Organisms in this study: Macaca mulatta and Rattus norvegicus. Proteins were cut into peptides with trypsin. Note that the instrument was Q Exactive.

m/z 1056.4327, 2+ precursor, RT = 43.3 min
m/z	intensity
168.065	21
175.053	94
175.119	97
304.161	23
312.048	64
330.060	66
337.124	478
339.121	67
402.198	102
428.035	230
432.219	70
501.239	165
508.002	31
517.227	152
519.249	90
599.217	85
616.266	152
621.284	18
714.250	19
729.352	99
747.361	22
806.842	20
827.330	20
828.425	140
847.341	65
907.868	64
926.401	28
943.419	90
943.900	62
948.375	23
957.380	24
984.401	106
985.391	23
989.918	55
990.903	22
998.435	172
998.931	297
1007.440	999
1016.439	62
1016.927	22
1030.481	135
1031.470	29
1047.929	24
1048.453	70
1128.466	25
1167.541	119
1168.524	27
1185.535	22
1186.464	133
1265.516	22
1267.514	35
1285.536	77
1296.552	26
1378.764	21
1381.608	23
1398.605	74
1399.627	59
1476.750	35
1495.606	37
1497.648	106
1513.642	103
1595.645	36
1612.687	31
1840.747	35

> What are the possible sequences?
KASDDSNEHSDVIDS[Phospho]QER 0.99

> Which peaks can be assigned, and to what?
| m/z | ion |
|---|---|
| 175.119 | y1 |
| 304.161 | y2 |
| 402.198 | b4 |
| 432.219 | y3 |
| 501.239 | y4-H3PO4 |
| 517.227 | b5 |
| 599.217 | y4 |
| 616.266 | y5-H3PO4 |
| 714.250 | y5 |
| 729.352 | y6-H3PO4 |
| 806.842 | y14-H3PO4++ |
| 827.330 | y6 |
| 828.425 | y7-H3PO4 |
| 847.341 | b8 |
| 907.868 | y16-H3PO4++ |
| 926.401 | y7 |
| 984.401 | b9 |
| 1007.440 | prec-H3PO4++ |
| 1030.481 | y9-H3PO4 |
| 1047.929 | prec-NH3++ |
| 1128.466 | y9 |
| 1167.541 | y10-H3PO4 |
| 1186.464 | b11 |
| 1265.516 | y10 |
| 1267.514 | b12-H2O |
| 1285.536 | b12 |
| 1381.608 | b13-NH3 |
| 1398.605 | b13 |
| 1495.606 | b14-H2O |
| 1497.648 | y13-H3PO4 |
| 1513.642 | b14 |
| 1595.645 | y13 |
| 1612.687 | y14-H3PO4 |

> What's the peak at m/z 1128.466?
The signal at m/z 1128.466 corresponds to y9, namely the last 9 residues (SDVIDSQER), charge 1+.

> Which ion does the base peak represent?
m/z 1007.440 is identified as prec-H3PO4++, representing the whole peptide after loss of phosphoric acid.

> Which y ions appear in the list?
y1, y2, y3, y4, y5, y6, y7, y9, y10 and y13.

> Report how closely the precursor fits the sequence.
The computed m/z is 1056.4293; the error is therefore +3.2 ppm.